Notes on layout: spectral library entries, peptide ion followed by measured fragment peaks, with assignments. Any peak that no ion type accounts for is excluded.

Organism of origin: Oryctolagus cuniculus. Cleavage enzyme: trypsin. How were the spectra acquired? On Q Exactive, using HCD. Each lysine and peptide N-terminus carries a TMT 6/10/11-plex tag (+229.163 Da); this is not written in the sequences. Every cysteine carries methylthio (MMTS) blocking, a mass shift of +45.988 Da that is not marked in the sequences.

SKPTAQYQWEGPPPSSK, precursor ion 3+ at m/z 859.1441
[
(136.076 0.313) imm(Y)
(155.081 0.354) internal GP
(159.092 0.256) imm(W)
(230.170 1.000) cleaved tag
(324.199 0.328) y4++
(372.725 0.488) y5++
(376.275 0.179) y1
(421.251 0.189) y6++
(463.306 0.265) y2
(472.301 0.210) b5++
(536.331 0.715) b6++
(550.341 0.194) y3
(617.863 0.660) b7++
(647.391 0.603) y4
(674.457 0.254) b2
(681.890 0.640) b8++
(744.444 0.905) y5
(841.494 0.527) y6
(898.516 0.396) y7
(1071.648 0.214) b6
(1234.717 0.243) b7
]
ID confidence: near certain

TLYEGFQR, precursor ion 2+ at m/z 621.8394
[
(101.072 0.419) imm(Q)
(112.087 0.272) imm(R-NH3)
(120.081 0.773) imm(F)
(136.075 0.223) imm(Y)
(175.119 1.000) y1
(230.170 0.525) cleaved tag
(331.217 0.355) b1
(416.306 0.239) a2
(444.301 0.412) b2
(507.266 0.337) y4
(589.350 0.209) b3-H2O
(607.365 0.242) b3
(793.426 0.417) b5
]
ID confidence: near certain

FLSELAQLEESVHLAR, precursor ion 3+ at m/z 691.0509
[
(101.071 0.268) imm(Q)
(102.055 0.172) imm(E)
(110.071 0.400) imm(H)
(120.081 0.053) imm(F)
(175.119 0.191) y1
(200.103 0.064) internal AQ
(223.154 0.081) internal HL-CO
(230.170 0.144) cleaved tag
(246.156 0.119) y2
(248.652 0.070) y4++
(251.150 0.170) internal HL
(359.239 0.124) y3
(377.238 0.207) b1
(479.270 0.062) y4-NH3
(490.321 0.127) b2
(496.296 0.160) y4
(577.352 0.176) b3
(595.368 0.064) y5
(678.402 0.096) a4
(682.400 0.156) y6
(688.381 0.078) b4-H2O
(706.397 1.000) b4
(791.483 0.083) a5
(811.438 0.153) y7
(819.478 0.473) b5
(890.516 0.205) b6
(940.482 0.388) y8
(990.585 0.065) a7
(1018.570 0.095) b7
(1053.566 0.137) y9
]
ID confidence: near certain

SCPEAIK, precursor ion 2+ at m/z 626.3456
[
(102.055 0.117) imm(E)
(227.103 0.127) internal PE
(230.170 1.000) cleaved tag
(289.207 0.269) a1
(298.139 0.122) internal PEA
(317.202 0.683) b1
(376.275 0.633) y1
(438.203 0.171) a2
(466.197 0.388) b2
(489.359 0.310) y2
(560.396 0.420) y3
(689.432 0.123) y4
(692.292 0.218) b4
(763.330 0.396) b5
(786.489 0.459) y5
(876.408 0.166) b6
(935.476 0.132) y6
]
ID confidence: near certain

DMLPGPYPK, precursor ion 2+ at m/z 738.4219
[
(155.082 0.055) internal PG
(230.170 0.489) cleaved tag
(317.203 0.078) a1
(345.197 0.486) b1
(376.275 0.163) y1
(448.243 0.204) a2
(473.328 1.000) y2
(476.237 0.637) b2
(561.326 0.265) a3
(589.322 0.380) b3
(733.448 0.083) y4
(743.394 0.144) b5
(790.465 0.105) y5
(887.518 0.475) y6
]
ID confidence: near certain